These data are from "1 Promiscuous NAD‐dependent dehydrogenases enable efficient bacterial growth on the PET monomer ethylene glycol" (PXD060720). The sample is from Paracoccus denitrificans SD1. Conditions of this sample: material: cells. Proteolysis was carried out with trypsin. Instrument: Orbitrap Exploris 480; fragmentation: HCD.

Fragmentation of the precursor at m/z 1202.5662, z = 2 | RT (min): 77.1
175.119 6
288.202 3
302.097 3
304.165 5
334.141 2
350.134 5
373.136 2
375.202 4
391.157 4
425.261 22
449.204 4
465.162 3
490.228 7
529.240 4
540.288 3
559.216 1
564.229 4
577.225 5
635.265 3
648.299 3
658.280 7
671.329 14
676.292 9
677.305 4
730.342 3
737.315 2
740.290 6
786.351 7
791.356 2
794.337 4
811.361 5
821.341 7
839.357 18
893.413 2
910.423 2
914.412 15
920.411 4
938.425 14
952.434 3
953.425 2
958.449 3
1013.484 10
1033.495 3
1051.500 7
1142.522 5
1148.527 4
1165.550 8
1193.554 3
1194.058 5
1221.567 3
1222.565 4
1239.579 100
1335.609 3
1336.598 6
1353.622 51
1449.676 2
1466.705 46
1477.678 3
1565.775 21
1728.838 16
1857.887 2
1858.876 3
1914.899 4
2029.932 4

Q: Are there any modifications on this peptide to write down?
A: Modifications to report: none.

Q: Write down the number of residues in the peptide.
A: A total of 21 residues.

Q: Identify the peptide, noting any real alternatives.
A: VGFADGEYVLNPEVQDMDHLR, firm, 99%

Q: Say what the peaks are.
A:
y1: 175.119
y2: 288.202
int DGE: 302.097
b3: 304.165
int FAD: 334.141
int GEY: 350.134
int ADGE: 373.136
b4: 375.202
y3: 425.261
int GEYV: 449.204
int DGEY: 465.162
b5: 490.228
b6-H2O: 529.240
y4: 540.288
a7: 648.299
b7-H2O: 658.280
y5: 671.329
b7: 676.292
y6: 786.351
a8: 811.361
b8-H2O: 821.341
b8: 839.357
y7: 914.412
b9-H2O: 920.411
b9: 938.425
y8: 1013.484
b10-H2O: 1033.495
b10: 1051.500
y9: 1142.522
b11-NH3: 1148.527
b11: 1165.550
precursor-H2O++: 1193.554
precursor-NH3++: 1194.058
y10-H2O: 1221.567
y10-H2O M+1: 1222.565
y10: 1239.579
y11-H2O: 1335.609
y11-NH3: 1336.598
y11: 1353.622
y12-NH3: 1449.676
y12: 1466.705
y13: 1565.775
y14: 1728.838
y15: 1857.887
y15 M+1: 1858.876
y16: 1914.899
y17: 2029.932